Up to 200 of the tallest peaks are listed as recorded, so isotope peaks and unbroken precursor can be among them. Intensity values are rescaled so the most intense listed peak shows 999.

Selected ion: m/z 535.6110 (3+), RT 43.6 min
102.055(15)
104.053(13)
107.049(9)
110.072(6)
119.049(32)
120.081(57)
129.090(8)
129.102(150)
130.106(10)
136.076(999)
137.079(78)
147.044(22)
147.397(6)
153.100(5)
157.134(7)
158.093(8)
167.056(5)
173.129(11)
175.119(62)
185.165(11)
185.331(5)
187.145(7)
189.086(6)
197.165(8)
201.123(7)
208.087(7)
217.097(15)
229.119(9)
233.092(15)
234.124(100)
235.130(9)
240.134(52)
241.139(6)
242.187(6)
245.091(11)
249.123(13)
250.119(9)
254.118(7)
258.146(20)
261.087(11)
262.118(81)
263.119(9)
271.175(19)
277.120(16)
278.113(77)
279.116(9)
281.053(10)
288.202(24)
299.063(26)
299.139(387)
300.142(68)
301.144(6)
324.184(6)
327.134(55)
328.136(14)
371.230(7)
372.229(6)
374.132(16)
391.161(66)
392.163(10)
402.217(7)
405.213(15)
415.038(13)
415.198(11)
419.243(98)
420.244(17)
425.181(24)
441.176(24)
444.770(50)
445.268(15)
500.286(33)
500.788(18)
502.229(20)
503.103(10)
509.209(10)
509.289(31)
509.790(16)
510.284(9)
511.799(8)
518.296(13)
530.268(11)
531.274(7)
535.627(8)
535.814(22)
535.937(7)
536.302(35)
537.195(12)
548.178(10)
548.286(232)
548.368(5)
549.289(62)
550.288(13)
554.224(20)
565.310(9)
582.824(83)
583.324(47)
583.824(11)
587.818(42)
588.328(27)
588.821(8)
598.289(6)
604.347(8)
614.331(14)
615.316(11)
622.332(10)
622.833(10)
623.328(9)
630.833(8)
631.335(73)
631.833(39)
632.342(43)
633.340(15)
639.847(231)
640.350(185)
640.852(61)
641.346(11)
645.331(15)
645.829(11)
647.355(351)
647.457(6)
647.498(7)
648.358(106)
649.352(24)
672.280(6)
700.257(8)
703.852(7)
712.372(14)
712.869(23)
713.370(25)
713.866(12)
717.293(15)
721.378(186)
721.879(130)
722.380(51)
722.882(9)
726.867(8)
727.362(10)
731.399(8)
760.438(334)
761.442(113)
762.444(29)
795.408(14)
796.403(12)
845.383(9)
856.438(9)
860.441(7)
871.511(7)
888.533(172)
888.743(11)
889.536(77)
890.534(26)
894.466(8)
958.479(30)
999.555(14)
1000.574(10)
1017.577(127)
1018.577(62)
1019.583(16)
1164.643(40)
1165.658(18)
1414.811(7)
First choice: YYNFEKIVEMIR
Conf.: secure
Could also be: none in contention
Formula: C75H113N17O20S
Theoretical neutral mass: 1603.8069 Da
Precursor error: +2.7 ppm
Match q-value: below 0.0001
Protein: alpha-L-fucosidase (Amuc_0392, B2UNB9)
Residues: 226-237
Measured neutral mass: 1603.811 Da
Order not fixed by the main ion series: none
Peak assignments:
Imm-E 102.055
Imm-M 104.053
Imm-F 120.081
Imm-Y 136.076
Imm-Y isotope 137.079
y(1)-NH3 158.093
y(1) 175.119
internal VE-CO 201.123
internal VE 229.119
internal NF-CO 234.124
internal NF-CO isotope 235.130
internal EK-H2O 240.134
internal EK-H2O isotope 241.139
internal KI 242.187
internal FE-CO 249.123
internal YN-CO 250.119
internal EK 258.146
internal NF 262.118
internal NF isotope 263.119
y(2)-NH3 271.175
internal FE 277.120
internal YN 278.113
internal YN isotope 279.116
y(2) 288.202
a(2) 299.139
a(2) isotope 300.142
a(2) 2nd isotope 301.144
y(5)++ 324.184
b(2) 327.134
b(2) isotope 328.136
internal EKI 371.230
internal NFE 391.161
internal NFE isotope 392.163
y(3)-NH3 402.217
internal FEK 405.213
y(3) 419.243
y(3) isotope 420.244
internal YNF 425.181
b(3) 441.176
y(7)++ 444.770
y(7)++ isotope 445.268
y(8)-H2O++ 500.286
y(8)-H2O++ isotope 500.788
y(8)++ 509.289
y(8)++ isotope 509.790
internal FEKI 518.296
y(4) 548.286
y(4) isotope 549.289
y(4) 2nd isotope 550.288
internal YNFE 554.224
y(9)++ 582.824
y(9)++ isotope 583.324
y(9)++ 2nd isotope 583.824
y(10)-NH3++ 631.335
y(10)-NH3++ isotope 631.833
y(10)++ 639.847
y(10)++ isotope 640.350
y(10)++ 2nd isotope 640.852
y(5) 647.355
y(5) isotope 648.358
b(5)-NH3 700.257
y(11)-H2O++ 712.372
y(11)-NH3++ 712.869
y(11)-NH3++ isotope 713.370
y(11)-NH3++ 2nd isotope 713.866
b(5) 717.293
y(11)++ 721.378
y(11)++ isotope 721.879
y(11)++ 2nd isotope 722.380
y(11)++ 3rd isotope 722.882
y(6) 760.438
y(6) isotope 761.442
y(6) 2nd isotope 762.444
b(6) 845.383
y(7)-NH3 871.511
y(7) 888.533
y(7) isotope 889.536
y(7) 2nd isotope 890.534
y(8) 1017.577
y(8) isotope 1018.577
y(8) 2nd isotope 1019.583
y(9) 1164.643

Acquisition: Taxonomy: Akkermansia muciniphila ATCC BAA-835. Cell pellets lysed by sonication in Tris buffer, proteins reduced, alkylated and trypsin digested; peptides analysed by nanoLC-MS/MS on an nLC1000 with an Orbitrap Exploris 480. Recorded for this sample: strain: MucT (ATCC BAA-835); material: cells; medium: basal medium; treatment: vehicle control; time: 21 h. Digestion enzyme: trypsin. Peptides were fragmented with HCD and the spectra were recorded on Orbitrap Exploris 480.